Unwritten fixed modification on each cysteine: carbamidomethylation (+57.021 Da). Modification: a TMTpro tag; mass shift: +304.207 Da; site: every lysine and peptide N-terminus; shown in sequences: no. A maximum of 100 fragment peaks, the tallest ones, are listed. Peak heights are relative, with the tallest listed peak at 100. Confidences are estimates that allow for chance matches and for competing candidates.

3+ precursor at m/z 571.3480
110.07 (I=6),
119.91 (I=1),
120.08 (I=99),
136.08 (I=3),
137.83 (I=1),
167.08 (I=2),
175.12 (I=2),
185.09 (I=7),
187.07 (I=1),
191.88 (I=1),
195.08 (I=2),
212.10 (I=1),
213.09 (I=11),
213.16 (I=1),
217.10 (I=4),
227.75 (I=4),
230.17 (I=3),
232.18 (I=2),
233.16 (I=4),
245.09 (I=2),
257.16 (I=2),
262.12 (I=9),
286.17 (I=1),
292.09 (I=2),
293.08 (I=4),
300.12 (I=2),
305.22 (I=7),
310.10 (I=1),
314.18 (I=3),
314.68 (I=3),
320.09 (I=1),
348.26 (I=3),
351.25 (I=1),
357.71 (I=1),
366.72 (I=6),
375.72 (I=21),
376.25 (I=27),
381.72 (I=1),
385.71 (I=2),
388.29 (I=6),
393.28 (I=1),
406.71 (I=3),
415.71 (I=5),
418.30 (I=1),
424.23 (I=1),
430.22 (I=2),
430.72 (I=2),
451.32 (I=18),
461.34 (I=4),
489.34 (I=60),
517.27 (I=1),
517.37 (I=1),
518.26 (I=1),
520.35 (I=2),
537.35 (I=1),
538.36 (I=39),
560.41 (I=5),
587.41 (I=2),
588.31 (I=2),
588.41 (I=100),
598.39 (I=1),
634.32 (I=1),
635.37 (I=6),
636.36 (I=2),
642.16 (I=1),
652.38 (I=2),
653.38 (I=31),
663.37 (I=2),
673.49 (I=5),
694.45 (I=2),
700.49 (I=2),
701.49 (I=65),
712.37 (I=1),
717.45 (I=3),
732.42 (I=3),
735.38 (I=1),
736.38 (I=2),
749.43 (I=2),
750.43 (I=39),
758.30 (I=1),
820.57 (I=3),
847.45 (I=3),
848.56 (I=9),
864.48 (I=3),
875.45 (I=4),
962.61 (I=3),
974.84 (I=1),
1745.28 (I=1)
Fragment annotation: 451.32 = y1; 538.36 = y2; 653.38 = y3; 750.43 = y4; 375.72 = y4²⁺; 864.48 = y5; 376.25 = b1; 489.34 = b2; 588.41 = b3; 701.49 = b4; 848.56 = b5; 962.61 = b6; 520.35 = y2-H2O; 635.37 = y3-H2O; 732.42 = y4-H2O; 366.72 = y4-H2O²⁺; 847.45 = y5-NH3; 424.23 = y5-NH3²⁺; 348.26 = a1; 461.34 = a2; 560.41 = a3; 673.49 = a4; 820.57 = a5; 185.09 = internal PD-CO; 212.10 = internal NP; 213.09 = internal PD; 213.16 = internal IV; 262.12 = internal FN; 300.12 = internal PDS; 120.08 = imm. F; 305.22 = cleaved tag
Likeliest peptide: AIVLFNPDSK 99%
Modifications: only the fixed ones | Precursor mass error: +3.3 ppm | Share of listed intensity explained: 83% | Backbone bonds with an ion: 9 of 9 | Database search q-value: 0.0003 | From protein: Retinoic acid receptor RXR-alpha (RXRA, P19793) | Location: 372-381 | Taxon: Homo sapiens | Precursor neutral mass: 1711.022 Da

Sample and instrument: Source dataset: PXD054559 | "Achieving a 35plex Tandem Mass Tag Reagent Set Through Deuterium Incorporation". Organism(s): Homo sapiens. Sample details: material: cells. Proteolysis: trypsin. Fragmentation by HCD.